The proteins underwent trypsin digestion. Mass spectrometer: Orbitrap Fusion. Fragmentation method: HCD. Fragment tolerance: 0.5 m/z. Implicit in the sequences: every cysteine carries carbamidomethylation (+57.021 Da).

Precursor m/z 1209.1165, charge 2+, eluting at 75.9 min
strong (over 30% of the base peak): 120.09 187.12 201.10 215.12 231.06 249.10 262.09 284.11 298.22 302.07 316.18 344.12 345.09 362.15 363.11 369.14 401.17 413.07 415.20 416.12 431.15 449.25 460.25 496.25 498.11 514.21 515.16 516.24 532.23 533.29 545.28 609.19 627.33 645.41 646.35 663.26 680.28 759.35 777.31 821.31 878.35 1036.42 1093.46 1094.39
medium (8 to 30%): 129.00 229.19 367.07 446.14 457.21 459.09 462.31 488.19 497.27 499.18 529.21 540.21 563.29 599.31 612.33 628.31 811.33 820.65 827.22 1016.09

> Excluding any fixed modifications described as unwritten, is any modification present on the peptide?
No.

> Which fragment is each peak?
- 462.31: y4
- 533.29: y5 +A
- 680.28: y6 +F
- 811.33: y7 +M
- 1036.42: y9 +PQ
- 1093.46: y10 +G
- 249.10: b2 +FT
- 362.15: b3 +L
- 449.25: b4 +S
- 663.26: b6 +TI
- 777.31: b7 +N
- 129.00: y1-H2O
- 231.06: b2-H2O
- 344.12: b3-H2O
- 431.15: b4-H2O
- 532.23: b5-H2O
- 759.35: b7-H2O
- 1094.39: y10+i

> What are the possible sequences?
FTLSTINPGFVFGPQMFADSLK
Est. probability: 99%